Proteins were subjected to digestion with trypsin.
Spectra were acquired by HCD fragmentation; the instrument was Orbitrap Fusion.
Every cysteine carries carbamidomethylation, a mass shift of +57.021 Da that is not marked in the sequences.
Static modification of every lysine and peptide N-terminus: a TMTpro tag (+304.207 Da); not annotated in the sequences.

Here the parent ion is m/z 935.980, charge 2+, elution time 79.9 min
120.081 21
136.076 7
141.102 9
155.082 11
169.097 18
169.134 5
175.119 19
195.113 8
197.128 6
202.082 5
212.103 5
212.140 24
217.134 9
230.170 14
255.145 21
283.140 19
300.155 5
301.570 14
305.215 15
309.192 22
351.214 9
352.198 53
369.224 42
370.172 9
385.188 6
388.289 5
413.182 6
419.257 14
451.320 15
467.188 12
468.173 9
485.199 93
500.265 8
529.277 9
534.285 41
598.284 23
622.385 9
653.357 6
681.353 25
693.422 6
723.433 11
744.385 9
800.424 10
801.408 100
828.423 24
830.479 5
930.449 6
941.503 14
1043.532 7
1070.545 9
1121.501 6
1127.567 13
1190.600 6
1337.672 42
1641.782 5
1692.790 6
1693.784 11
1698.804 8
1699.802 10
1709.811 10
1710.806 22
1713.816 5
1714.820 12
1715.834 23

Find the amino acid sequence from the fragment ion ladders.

The uncharged mass of the precursor at m/z 935.980 (2+) is 1869.945 Da.

Stepping through the y ions from the C-terminus, beginning from water plus a proton (19.018):
y1 175.119: +156.101 = R
y3 369.224: +194.105 = perhaps P + P
y4 500.265: +131.041 = M
y6 744.385: +244.120 = a gap that fits F + P, or L/I + M (order open)
y7 801.408: +57.023 = G
y8 930.449: +129.041 = E
y9 1043.532: +113.083 = L/I
y10 1190.600: +147.068 = F
y11 1337.672: +147.072 = F
Delta mass, final y ion to intact peptide (MH+): 533.28 = a gap that fits D + N, after taking off the terminal +304.21 (order open)

b ladder as read from the N-terminus, with a proton (1.007) as the base:
b1 419.257: +418.250 = N with the terminal +304.21
b2 534.285: +115.028 = D
b3 681.353: +147.068 = F
b4 828.423: +147.070 = F
b5 941.503: +113.080 = L/I
b6 1070.545: +129.042 = E
b7 1127.567: +57.022 = G

What the steps support is NDFFLEG[244.120 Da]M[194.105 Da]R; they leave the rest open. Each L may be isoleucine.

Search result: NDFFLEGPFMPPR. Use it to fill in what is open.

Gap 244.120 -> PF (244.121)
Gap 194.105 -> PP (194.106)
Total: 1869.941 Da calculated, 1869.945 Da from the precursor.

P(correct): 99%
Identified fragments: 120.081 [imm(F)], 155.082 [internal GP], 175.119 [y1], 195.113 [internal PP], 255.145 [y2-17], 300.155 [internal LEG], 305.215 [intact tag], 351.214 [y3-18], 352.198 [y3-17], 369.224 [y3], 419.257 [b1], 500.265 [y4], 534.285 [b2], 653.357 [a3], 681.353 [b3], 744.385 [y6], 800.424 [a4], 801.408 [y7], 828.423 [b4], 930.449 [y8], 941.503 [b5], 1043.532 [y9], 1070.545 [b6], 1127.567 [b7], 1190.600 [y10], 1337.672 [y11]